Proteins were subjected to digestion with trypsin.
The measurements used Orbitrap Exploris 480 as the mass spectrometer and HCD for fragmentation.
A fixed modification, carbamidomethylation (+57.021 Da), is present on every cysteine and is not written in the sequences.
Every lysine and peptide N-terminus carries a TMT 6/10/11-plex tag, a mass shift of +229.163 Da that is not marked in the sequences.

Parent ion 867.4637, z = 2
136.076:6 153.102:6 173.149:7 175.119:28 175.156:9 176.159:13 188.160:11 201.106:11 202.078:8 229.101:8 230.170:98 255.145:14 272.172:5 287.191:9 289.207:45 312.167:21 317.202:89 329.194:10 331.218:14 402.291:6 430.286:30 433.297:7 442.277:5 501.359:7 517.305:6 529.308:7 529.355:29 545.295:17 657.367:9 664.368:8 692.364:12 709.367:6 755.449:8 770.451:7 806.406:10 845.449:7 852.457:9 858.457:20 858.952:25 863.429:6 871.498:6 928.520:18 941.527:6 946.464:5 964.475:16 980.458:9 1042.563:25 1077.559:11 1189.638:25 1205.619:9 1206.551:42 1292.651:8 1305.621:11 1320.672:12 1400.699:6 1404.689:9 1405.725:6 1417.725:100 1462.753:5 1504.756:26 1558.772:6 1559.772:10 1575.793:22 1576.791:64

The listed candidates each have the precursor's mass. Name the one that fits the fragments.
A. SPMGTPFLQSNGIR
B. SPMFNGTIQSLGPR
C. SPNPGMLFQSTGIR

SPMFNGTIQSLGPR, labeled B. The counts of b and y ions that match are 7 for A, 25 for B and 5 for C.

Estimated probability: 99%
Fragment matches: 1417.725 is y13, 230.170 is cleaved tag, 317.202 is b1, 289.207 is a1, 175.119 is y1, 1042.563 is y10, 858.952 is precursor-NH3++, 1189.638 is y11, 312.167 is y3-NH3, 858.457 is precursor-H2O++, 928.520 is y9, 545.295 is b3, 964.475 is b7, 255.145 is y2-NH3, 692.364 is b4, 1320.672 is y12, 201.106 is int. PM-CO, 1077.559 is b8, 329.194 is y3, 806.406 is b5, 657.367 is y6, 1205.619 is b9, 664.368 is a4, 229.101 is int. PM, 1292.651 is b10, 770.451 is y7, 529.308 is y5, 709.367 is y13++, 863.429 is b6, 1400.699 is y13-NH3, 871.498 is y8, 517.305 is a3, 1405.725 is b11, 946.464 is b7-H2O, 272.172 is y2, 1462.753 is b12, 442.277 is y4